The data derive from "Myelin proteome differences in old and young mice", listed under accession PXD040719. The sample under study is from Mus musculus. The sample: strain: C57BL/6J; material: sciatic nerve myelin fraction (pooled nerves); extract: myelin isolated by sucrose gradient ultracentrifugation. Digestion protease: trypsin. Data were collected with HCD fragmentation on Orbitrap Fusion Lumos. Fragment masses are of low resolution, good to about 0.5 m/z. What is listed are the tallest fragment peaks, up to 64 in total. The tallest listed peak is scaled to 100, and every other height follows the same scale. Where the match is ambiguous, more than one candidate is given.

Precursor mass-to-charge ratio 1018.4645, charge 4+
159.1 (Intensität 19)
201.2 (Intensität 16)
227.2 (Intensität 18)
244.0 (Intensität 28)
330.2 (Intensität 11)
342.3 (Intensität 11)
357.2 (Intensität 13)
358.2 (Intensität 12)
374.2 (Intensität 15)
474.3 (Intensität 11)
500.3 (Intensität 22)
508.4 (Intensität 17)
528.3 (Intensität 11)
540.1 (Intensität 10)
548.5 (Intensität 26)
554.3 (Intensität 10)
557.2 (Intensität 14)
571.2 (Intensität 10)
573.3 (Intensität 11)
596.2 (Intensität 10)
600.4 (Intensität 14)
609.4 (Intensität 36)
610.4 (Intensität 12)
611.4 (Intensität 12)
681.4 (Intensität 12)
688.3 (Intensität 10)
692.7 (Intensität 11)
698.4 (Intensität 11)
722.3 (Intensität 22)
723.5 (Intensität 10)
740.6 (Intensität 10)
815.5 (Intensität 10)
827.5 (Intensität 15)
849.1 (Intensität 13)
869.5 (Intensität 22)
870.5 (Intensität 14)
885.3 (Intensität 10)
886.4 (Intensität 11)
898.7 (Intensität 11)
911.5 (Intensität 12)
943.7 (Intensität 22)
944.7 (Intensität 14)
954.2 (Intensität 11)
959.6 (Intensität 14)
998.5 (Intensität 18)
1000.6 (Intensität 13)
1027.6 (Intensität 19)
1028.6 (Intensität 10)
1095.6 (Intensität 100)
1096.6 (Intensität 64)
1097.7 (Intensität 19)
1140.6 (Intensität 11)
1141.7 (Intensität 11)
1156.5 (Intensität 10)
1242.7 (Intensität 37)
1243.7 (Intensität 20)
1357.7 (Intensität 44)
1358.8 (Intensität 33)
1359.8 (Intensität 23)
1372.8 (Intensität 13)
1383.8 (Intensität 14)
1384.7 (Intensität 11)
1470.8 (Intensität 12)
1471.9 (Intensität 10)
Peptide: SLGQNPTEAELQDMINEVDADGN[+0.9840]GTIDFPEFLTMMAR [30%] or SLGQNPTEAELQDMIN[+0.9840]EVDADGNGTIDFPEFLTMMAR [5%] or SLGQNPTEAELQ[+0.9840]DMINEVDADGNGTIDFPEFLTMMAR [5%]
The doubt is over which residue is modified.
Annotation, taking the likeliest candidate:
m/z 201.2: b2
m/z 500.3: b5
m/z 508.4: y4
m/z 548.5: y9 2+
m/z 609.4: y5
m/z 610.4: y5 iso1
m/z 681.4: b7-NH3
m/z 698.4: b7
m/z 827.5: b8
m/z 869.5: y7
m/z 998.5: y8
m/z 1027.6: b10
m/z 1028.6: b10 iso1
m/z 1095.6: y9
m/z 1096.6: y9 iso1
m/z 1140.6: b11
m/z 1242.7: y10
m/z 1243.7: y10 iso1
m/z 1357.7: y11
m/z 1358.8: y11 iso1
m/z 1383.8: b13
m/z 1384.7: b13 iso1
m/z 1470.8: y12
m/z 1471.9: y12 iso1